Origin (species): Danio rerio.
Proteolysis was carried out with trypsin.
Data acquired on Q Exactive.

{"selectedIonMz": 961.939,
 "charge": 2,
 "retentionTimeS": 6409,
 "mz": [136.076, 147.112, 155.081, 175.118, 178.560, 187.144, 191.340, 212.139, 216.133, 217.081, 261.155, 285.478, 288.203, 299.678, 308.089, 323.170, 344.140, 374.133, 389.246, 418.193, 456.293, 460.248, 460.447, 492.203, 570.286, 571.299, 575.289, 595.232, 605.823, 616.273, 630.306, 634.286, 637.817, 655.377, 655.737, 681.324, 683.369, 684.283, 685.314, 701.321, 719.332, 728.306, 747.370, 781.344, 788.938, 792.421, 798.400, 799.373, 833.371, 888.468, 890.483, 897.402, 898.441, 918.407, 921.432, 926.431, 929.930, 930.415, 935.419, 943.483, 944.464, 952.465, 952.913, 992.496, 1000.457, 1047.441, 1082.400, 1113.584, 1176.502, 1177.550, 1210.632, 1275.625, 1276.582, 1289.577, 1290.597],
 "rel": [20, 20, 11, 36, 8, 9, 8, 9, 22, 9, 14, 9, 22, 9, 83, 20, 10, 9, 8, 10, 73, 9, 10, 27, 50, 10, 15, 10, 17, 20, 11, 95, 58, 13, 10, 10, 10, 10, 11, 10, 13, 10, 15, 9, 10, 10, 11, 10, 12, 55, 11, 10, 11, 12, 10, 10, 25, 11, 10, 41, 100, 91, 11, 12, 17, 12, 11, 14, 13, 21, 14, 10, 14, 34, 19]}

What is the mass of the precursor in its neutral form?
1921.863 Da = 2 × (m/z − 1.00728).

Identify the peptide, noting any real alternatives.
SKSDQTADDVEIPM(ox)ENK, firm, 99%

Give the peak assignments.
ion	m/z
y1	147.112
b2	216.133
y2	261.155
b4	418.193
y5-CH4SO	570.286
y5-H2O	616.273
y5	634.286
y6-CH4SO	683.369
b13-NH3 2+	685.314
b7-NH3	701.321
y6	747.370
b8	833.371
y16 2+	918.407
p-CH4SO 2+	929.930
p-H2O 2+	952.913
b10	1047.441
b11	1176.502
y11	1276.582
b12	1289.577

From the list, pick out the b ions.
b2, b4, b8, b10, b11 and b12.

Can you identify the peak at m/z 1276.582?
The signal at m/z 1276.582 is annotated y11: the last 11 residues (ADDVEIPMENK), charge 1+.

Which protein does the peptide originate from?
Syntaxin-3 (stx3a, B8A651), residues 10 to 26.

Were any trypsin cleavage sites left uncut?
It contains 1, located after K2.